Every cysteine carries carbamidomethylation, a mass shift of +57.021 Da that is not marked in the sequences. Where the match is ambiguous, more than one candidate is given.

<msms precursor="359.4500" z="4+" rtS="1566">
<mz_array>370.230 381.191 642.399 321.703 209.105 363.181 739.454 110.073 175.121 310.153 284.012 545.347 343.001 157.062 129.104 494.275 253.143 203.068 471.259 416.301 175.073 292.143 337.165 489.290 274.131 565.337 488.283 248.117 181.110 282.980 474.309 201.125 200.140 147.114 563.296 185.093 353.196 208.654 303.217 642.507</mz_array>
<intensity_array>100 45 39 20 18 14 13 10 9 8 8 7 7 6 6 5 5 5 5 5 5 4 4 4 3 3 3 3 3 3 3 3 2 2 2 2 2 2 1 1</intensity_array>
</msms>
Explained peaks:
| m/z | ion |
|---|---|
| 110.073 | imm. H |
| 175.073 | internal SD-CO |
| 175.121 | y1 |
| 181.110 | a2 |
| 200.140 | y3-NH3^2 |
| 201.125 | internal IS |
| 203.068 | internal SD |
| 208.654 | y3^2 |
| 209.105 | b2 |
| 292.143 | b3-H2O |
| 303.217 | y2 |
| 310.153 | b3 |
| 321.703 | y5^2 |
| 353.196 | a4 |
| 363.181 | b4-H2O |
| 370.230 | y6^2 |
| 381.191 | b4 |
| 416.301 | y3 |
| 471.259 | y8^2 |
| 494.275 | b5 |
| 545.347 | y4 |
| 563.296 | b6-H2O |
| 565.337 | internal PPELK |
| 642.399 | y5 |
| 739.454 | y6 |
Proposed peptide: HATAISDPPELKR [confident, 99%]
Mods: none
Chemical formula: C62H103N19O20
Calculated monoisotopic mass: 1433.7627 Da
Mass error: +5.7 ppm
Bonds covered: 10 of 12
From protein: Nebulette (NEBL, O76041)
Protein positions: 632-644
Protein's organism: Homo sapiens

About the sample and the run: Taxon: Homo sapiens. Digest: trypsin. Fragmentation used: HCD.